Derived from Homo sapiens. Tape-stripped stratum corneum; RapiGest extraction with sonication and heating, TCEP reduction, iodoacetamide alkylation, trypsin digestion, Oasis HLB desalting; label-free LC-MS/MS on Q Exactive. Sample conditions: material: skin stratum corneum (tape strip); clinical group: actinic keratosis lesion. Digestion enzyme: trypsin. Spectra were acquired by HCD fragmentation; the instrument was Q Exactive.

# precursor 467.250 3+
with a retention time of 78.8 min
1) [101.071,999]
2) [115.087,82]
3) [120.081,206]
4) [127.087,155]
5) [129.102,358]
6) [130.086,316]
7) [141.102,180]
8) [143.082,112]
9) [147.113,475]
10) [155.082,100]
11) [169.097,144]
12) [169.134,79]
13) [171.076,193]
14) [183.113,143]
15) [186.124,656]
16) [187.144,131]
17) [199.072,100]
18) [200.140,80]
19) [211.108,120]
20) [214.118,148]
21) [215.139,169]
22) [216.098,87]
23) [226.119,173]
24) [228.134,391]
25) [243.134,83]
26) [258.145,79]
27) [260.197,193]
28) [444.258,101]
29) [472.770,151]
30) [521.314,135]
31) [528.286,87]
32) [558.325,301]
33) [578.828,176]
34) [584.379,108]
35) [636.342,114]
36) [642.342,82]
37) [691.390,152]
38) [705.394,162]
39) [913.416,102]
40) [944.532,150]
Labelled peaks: {"147.113": "y1", "260.197": "y2", "584.379": "y5", "521.314": "y9++", "578.828": "y10++", "636.342": "y11++", "913.416": "b8", "129.102": "y1-H2O", "130.086": "y1-NH3", "101.071": "a1", "216.098": "a2", "120.081": "imm(F)"}
Call: [+57.0215]-ADDGRPFPQVIK
Certainty: probable
Explained intensity: 42% | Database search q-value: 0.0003 | Protein match: Fructose-bisphosphate aldolase A (ALDOA, P04075) | Taxon: Homo sapiens | Order taken from the database: G4-F7, Q9-V10